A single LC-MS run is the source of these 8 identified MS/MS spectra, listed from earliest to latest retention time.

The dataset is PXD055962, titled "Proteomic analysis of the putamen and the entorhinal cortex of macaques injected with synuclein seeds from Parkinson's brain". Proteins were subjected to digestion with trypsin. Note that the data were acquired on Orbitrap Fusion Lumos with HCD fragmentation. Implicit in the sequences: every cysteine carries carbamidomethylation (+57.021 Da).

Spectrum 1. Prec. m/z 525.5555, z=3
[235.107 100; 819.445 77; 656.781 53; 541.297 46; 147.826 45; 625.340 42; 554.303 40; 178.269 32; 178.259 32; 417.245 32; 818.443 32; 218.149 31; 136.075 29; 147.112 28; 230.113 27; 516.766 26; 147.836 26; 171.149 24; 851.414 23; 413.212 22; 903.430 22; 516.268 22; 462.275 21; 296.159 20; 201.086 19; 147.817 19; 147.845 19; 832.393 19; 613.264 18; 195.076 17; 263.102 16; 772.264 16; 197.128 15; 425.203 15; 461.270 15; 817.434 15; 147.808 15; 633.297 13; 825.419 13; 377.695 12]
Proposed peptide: DFSGNESCHPPEAK (0.90)
Matched intensity: 26%; From protein: Septin 4 (SEPTIN4, A0A2I3MU17)
Explained peaks:
* 147.11 = y(1)+
* 218.15 = y(2)+
* 235.11 = a(2)+
* 263.10 = b(2)+
* 541.30 = y(5)+
* 613.26 = y(11)++
* 656.78 = y(12)++

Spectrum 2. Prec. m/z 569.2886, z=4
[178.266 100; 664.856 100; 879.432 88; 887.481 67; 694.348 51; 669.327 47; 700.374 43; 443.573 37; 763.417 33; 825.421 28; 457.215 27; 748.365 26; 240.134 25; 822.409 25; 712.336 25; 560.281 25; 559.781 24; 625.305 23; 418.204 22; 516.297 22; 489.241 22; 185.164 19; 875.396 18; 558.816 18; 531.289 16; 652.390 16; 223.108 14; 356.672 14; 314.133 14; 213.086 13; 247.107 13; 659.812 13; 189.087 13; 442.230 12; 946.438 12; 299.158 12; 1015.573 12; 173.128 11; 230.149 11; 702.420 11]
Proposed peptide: GRQDPASYAPDTKPSDLQLSK (0.90)
Matched intensity: 40%; From protein: Modulator of VRAC current 1 (MLC1, A0A2I3LZ86)
Explained peaks:
* 314.13 = internal-PDT
* 356.67 = b(7)++
* 442.23 = internal-PDTK
* 443.57 = y(12)+++
* 457.22 = b(4)+
* 558.82 = y(10)++
* 625.31 = b(6)+
* 664.86 = y(12)++
* 700.37 = y(13)++
* 712.34 = b(7)+
* 825.42 = y(15)++
* 875.40 = b(8)+
* 887.48 = y(8)+
* 946.44 = b(9)+
* 1015.57 = y(9)+

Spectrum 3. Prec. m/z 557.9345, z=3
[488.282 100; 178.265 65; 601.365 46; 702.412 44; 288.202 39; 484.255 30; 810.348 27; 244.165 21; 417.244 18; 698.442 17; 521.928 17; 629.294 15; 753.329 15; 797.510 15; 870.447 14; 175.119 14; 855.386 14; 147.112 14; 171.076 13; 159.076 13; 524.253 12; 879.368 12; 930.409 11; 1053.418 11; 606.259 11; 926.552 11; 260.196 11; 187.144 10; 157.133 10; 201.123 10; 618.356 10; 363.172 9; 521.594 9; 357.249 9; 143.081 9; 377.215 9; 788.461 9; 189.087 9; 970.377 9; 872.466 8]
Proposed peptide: DAPHAGGFGCTLAELR (0.99)
Matched intensity: 46%; From protein: P-type Ca(2+) transporter (ATP2B3, A0A2I3N4F5)
Explained peaks:
* 159.08 = a(2)+
* 175.12 = y(1)+
* 288.20 = y(2)+
* 417.24 = y(3)+
* 488.28 = y(4)+
* 601.37 = y(5)+
* 606.26 = b(7)+
* 702.41 = y(6)+
* 753.33 = b(8)+
* 810.35 = b(9)+
* 970.38 = b(10)+
* 1053.42 = b(11)-H2O+

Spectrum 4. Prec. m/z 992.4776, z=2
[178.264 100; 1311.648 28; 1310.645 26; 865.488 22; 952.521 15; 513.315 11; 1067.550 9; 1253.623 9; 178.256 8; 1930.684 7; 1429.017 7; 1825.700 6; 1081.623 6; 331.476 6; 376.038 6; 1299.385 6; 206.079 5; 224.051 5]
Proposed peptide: NSAGGTSVGWDSPPASPLQR (0.90)
Matched intensity: 43%; From protein: Alpha-1-syntrophin (CDK5RAP1, A0A8I5N6C2)
Explained peaks:
* 513.32 = y(4)+
* 865.49 = y(8)+
* 952.52 = y(9)+
* 1067.55 = y(10)+
* 1253.62 = y(11)+
* 1310.65 = y(12)+
* 1311.65 = y(12)+ M+1

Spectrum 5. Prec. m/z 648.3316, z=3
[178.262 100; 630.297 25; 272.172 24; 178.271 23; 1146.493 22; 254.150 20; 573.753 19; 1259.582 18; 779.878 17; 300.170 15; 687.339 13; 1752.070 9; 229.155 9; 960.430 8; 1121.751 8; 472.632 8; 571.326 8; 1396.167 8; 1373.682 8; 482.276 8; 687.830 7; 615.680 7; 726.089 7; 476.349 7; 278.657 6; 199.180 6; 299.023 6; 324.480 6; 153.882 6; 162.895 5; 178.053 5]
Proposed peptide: ASILWLIGEYCEHVPR (0.90)
Matched intensity: 37%; From protein: AP-3 complex subunit beta (AP3B2, A0A2I3LMT2)
Explained peaks:
* 254.15 = b(3)-H2O+
* 272.17 = y(2)+
* 571.33 = b(5)+
* 573.75 = y(9)++
* 630.30 = y(10)++
* 779.88 = y(12)++
* 960.43 = y(7)+
* 1146.49 = y(9)+
* 1259.58 = y(10)+

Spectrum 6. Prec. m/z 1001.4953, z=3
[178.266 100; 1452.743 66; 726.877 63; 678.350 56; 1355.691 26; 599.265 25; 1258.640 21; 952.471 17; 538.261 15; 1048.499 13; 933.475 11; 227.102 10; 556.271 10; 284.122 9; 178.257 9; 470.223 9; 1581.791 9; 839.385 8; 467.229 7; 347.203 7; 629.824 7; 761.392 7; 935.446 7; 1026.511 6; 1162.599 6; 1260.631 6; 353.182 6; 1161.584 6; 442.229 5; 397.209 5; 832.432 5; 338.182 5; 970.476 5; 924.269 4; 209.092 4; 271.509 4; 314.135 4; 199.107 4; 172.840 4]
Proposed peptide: ELQNAPDAIPESGVEPPPLDTAWVEATR (0.90)
Matched intensity: 74%; From protein: COP9 signalosome complex subunit 1 (GPS1, A0A2I3M117)
Explained peaks:
* 199.11 = internal-PE-CO
* 209.09 = internal-PE-H2O
* 227.10 = internal-PE
* 284.12 = internal-APD
* 314.14 = internal-PES
* 347.20 = y(3)+
* 353.18 = b(3)-H2O+
* 397.21 = internal-PDAI
* 467.23 = b(4)-H2O+
* 470.22 = internal-PESGV
* 538.26 = b(5)-H2O+
* 556.27 = b(5)+
* 599.27 = internal-PESGVE
* 629.82 = y(11)++
* 678.35 = y(12)++
* 726.88 = y(13)++
* 761.39 = y(6)+
* 832.43 = y(7)+
* 839.39 = b(8)+
* 933.48 = y(8)+
* 935.45 = b(9)-NH3+
* 952.47 = b(9)+
* 1048.50 = y(9)+
* 1161.58 = y(10)+
* 1258.64 = y(11)+
* 1355.69 = y(12)+
* 1452.74 = y(13)+
* 1581.79 = y(14)+

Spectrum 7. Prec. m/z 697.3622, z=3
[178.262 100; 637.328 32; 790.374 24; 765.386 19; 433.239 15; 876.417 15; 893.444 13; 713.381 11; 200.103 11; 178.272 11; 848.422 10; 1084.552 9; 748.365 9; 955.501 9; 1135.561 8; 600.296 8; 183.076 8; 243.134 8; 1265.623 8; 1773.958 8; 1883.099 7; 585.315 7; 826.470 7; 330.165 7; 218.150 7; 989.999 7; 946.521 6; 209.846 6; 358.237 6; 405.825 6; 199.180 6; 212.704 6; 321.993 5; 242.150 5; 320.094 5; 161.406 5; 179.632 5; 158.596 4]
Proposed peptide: AQASEILLEELQQGFSQAK (0.99)
Matched intensity: 46%; From protein: Rab GTPase-binding effector protein 1 (RABEP1, A0A096P2J7)
Explained peaks:
* 183.08 = b(2)-NH3+
* 200.10 = b(2)+
* 218.15 = y(2)+
* 242.15 = internal-LQ
* 243.13 = internal-EI
* 330.17 = internal-SEI
* 433.24 = y(4)+
* 600.30 = b(6)+
* 637.33 = y(6)+
* 713.38 = b(7)+
* 748.37 = y(7)-NH3+
* 765.39 = y(7)+
* 826.47 = b(8)+
* 876.42 = y(8)-NH3+
* 893.44 = y(8)+
* 955.50 = b(9)+
* 1084.55 = b(10)+
* 1135.56 = y(10)+

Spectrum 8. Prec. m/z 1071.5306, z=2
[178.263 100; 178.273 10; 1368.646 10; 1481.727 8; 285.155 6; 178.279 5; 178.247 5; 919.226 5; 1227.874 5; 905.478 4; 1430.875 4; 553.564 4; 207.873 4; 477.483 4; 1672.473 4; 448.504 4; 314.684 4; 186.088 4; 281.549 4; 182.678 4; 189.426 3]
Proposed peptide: NAVTQFISSMSASADVLAMAK (0.90)
Matched intensity: 16%; From protein: Ubiquinol-cytochrome c reductase, Rieske iron-sulfur polypeptide 1 (UQCRFS1, A0A0A0MXF2)
Explained peaks:
* 186.09 = b(2)+
* 285.16 = b(3)+
* 905.48 = y(9)+
* 1368.65 = y(14)+
* 1481.73 = y(15)+